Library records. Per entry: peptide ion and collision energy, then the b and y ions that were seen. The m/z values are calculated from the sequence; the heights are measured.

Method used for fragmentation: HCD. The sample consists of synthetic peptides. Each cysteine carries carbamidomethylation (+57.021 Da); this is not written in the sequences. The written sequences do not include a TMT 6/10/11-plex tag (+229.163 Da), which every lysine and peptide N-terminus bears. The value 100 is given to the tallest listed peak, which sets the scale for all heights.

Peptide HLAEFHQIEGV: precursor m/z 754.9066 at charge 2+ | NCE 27
```
[304.150] 2 y(3)
[367.229] 3 b(1)
[417.234] 2 y(4)
[480.313] 3 b(2)
[482.764] 15 b(6) 2+
[545.293] 4 y(5)
[546.793] 100 b(7) 2+
[551.350] 2 b(3)
[603.335] 63 b(8) 2+
[667.856] 82 b(9) 2+
[680.393] 10 b(4)
[682.352] 4 y(6)
[696.367] 25 b(10) 2+
[827.461] 10 b(5)
[829.420] 3 y(7)
[964.520] 13 b(6)
[1092.579] 4 b(7)
[1142.584] 1 y(10)
```

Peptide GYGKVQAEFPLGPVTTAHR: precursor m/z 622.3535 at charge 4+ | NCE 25
```
[175.119] 3 y(1)
[312.178] 1 y(2)
[383.215] 3 y(3)
[391.219] 24 y(7) 2+
[419.730] 25 y(8) 2+
[432.771] 2 b(4) 2+
[482.305] 4 b(5) 2+
[484.263] 5 y(4)
[524.799] 25 y(10) 2+
[546.334] 7 b(6) 2+
[581.853] 7 b(7) 2+
[585.310] 19 y(5)
[598.333] 6 y(11) 2+
[646.374] 60 b(8) 2+
[684.379] 6 y(6)
[719.908] 100 b(9) 2+
[768.435] 2 b(10) 2+
[771.432] 2 b(18) 3+
[781.432] 27 y(7)
[824.977] 34 b(11) 2+
[838.453] 31 y(8)
[853.488] 42 b(12) 2+
[951.537] 9 y(9)
[1048.590] 9 y(10)
```

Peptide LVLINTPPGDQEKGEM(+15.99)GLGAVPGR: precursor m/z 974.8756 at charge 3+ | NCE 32
```
[175.119] 16 y(1)
[232.140] 3 y(2)
[329.193] 86 y(3)
[343.254] 85 b(1)
[428.262] 12 y(4)
[442.323] 97 b(2)
[499.299] 5 y(5)
[555.407] 100 b(3)
[556.320] 14 y(6)
[668.491] 73 b(4)
[669.404] 2 y(7)
[708.895] 14 y(12) 2+
[726.426] 14 y(8)
[773.416] 6 y(13) 2+
[782.534] 57 b(5)
[837.446] 60 y(14) 2+
[873.461] 7 y(9)
[883.581] 86 b(6)
[894.959] 3 y(15) 2+
[923.470] 5 y(16) 2+
[932.551] 13 b(13) 2+
[971.996] 7 y(17) 2+
[1002.504] 1 y(10)
[1020.523] 74 y(18) 2+
[1025.583] 15 b(15) 2+
[1059.525] 7 y(11)
[1071.047] 15 y(19) 2+
[1099.101] 2 b(16) 2+
[1128.068] 23 y(20) 2+
[1134.708] 1 b(9)
[1184.153] 3 b(18) 2+
[1184.610] 19 y(21) 2+
[1212.664] 2 b(19) 2+
[1241.152] 17 y(22) 2+
[1248.183] 8 b(20) 2+
[1249.735] 22 b(10)
[1290.686] 12 y(23) 2+
[1297.717] 16 b(21) 2+
[1374.754] 3 b(23) 2+
[1416.783] 1 y(12)
[1506.837] 3 b(12)
[1673.884] 1 y(14)
[1942.985] 2 y(17)
```

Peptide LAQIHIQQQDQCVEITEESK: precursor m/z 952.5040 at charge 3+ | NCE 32
```
[343.254] 12 b(1)
[376.276] 32 y(1)
[396.750] 54 b(5) 2+
[414.291] 7 b(2)
[453.292] 20 b(6) 2+
[463.308] 34 y(2)
[517.321] 37 b(7) 2+
[542.350] 24 b(3)
[581.351] 37 b(8) 2+
[592.350] 34 y(3)
[645.380] 27 b(9) 2+
[655.434] 49 b(4)
[702.893] 71 b(10) 2+
[721.393] 37 y(4)
[766.923] 46 b(11) 2+
[792.493] 56 b(5)
[822.441] 100 y(5)
[846.938] 46 b(12) 2+
[896.472] 22 b(13) 2+
[905.577] 41 b(6)
[911.938] 5 y(13) 2+
[935.525] 51 y(6)
[960.994] 66 b(14) 2+
[975.967] 2 y(14) 2+
[1017.536] 15 b(15) 2+
[1033.636] 24 b(7)
[1064.567] 66 y(7)
[1068.059] 2 b(16) 2+
[1101.039] 7 y(16) 2+
[1132.581] 5 b(17) 2+
[1161.694] 10 b(8)
[1163.636] 29 y(8)
[1197.102] 2 b(18) 2+
[1240.618] 2 b(19) 2+
[1289.753] 5 b(9)
[1323.666] 24 y(9)
[1404.780] 10 b(10)
[1451.725] 12 y(10)
[1532.838] 5 b(11)
[1566.752] 12 y(11)
[1694.810] 5 y(12)
```

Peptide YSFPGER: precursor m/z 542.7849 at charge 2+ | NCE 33
```
[175.119] 100 y(1)
[304.162] 2 y(2)
[361.183] 2 y(3)
[393.234] 19 b(1)
[458.236] 15 y(4)
[480.266] 23 b(2)
[605.304] 5 y(5)
[627.334] 43 b(3)
[692.336] 14 y(6)
[781.408] 11 b(5)
[910.451] 17 b(6)
```

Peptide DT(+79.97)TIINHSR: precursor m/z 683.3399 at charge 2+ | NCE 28
```
[175.119] 17 y(1)
[262.151] 8 y(2)
[345.197] 43 b(1)
[399.210] 14 y(3)
[513.253] 20 y(4)
[526.211] 57 b(2)
[552.768] 4 b(7) 2+
[626.337] 57 y(5)
[739.421] 14 y(6)
[740.343] 7 b(4)
[840.469] 100 y(7)
[853.427] 13 b(5)
[967.470] 7 b(6)
[1021.483] 13 y(8)
[1191.561] 4 b(8)
```

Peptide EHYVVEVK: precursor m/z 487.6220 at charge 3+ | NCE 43
```
[248.639] 21 b(2) 2+
[330.171] 14 b(3) 2+
[359.213] 44 b(1)
[376.276] 38 y(1)
[379.705] 3 b(4) 2+
[475.344] 23 y(2)
[496.272] 100 b(2)
[604.387] 14 y(3)
[659.335] 14 b(3)
[703.455] 9 y(4)
[758.403] 2 b(4)
```

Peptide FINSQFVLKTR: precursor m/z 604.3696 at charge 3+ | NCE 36
```
[175.119] 3 y(1)
[276.167] 1 y(2)
[317.216] 1 y(3) 2+
[373.758] 1 y(4) 2+
[377.239] 3 b(1)
[423.292] 1 y(5) 2+
[490.323] 3 b(2)
[496.826] 1 y(6) 2+
[560.856] 1 y(7) 2+
[604.366] 100 b(3)
[633.424] 1 y(3)
[661.393] 3 y(9) 2+
[691.398] 2 b(4)
[717.935] 4 y(10) 2+
[746.509] 2 y(4)
[768.471] 2 b(9) 2+
[818.995] 3 b(10) 2+
[819.456] 7 b(5)
[845.577] 2 y(5)
[966.525] 2 b(6)
[992.645] 2 y(6)
[1065.593] 1 b(7)
[1120.704] 1 y(7)
[1178.677] 1 b(8)
[1207.736] 1 y(8)
[1321.779] 1 y(9)
[1434.863] 1 y(10)
```